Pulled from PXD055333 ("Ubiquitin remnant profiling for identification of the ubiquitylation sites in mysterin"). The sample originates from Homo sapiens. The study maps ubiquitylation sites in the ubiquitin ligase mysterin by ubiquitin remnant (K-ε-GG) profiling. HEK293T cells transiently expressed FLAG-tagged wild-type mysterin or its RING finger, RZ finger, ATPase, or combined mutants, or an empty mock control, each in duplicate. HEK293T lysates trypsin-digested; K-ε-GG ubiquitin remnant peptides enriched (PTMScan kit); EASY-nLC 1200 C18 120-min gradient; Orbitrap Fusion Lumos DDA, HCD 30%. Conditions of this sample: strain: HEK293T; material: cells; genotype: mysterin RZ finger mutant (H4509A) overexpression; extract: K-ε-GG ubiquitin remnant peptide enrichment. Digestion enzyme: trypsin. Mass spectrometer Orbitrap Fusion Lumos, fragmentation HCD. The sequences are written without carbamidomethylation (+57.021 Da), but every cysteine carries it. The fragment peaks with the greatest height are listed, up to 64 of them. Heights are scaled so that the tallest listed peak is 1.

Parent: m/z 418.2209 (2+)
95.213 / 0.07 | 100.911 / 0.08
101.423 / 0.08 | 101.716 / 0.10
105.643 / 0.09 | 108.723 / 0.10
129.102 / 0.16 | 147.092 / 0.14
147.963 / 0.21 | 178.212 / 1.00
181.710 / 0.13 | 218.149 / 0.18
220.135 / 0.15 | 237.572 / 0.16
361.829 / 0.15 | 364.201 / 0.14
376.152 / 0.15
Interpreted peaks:
m/z 129.102: y1-H2O
m/z 218.149: y2
Peptide call: KNM(+15.99)DLAK (60%)
Precursor neutral mass: 834.427 Da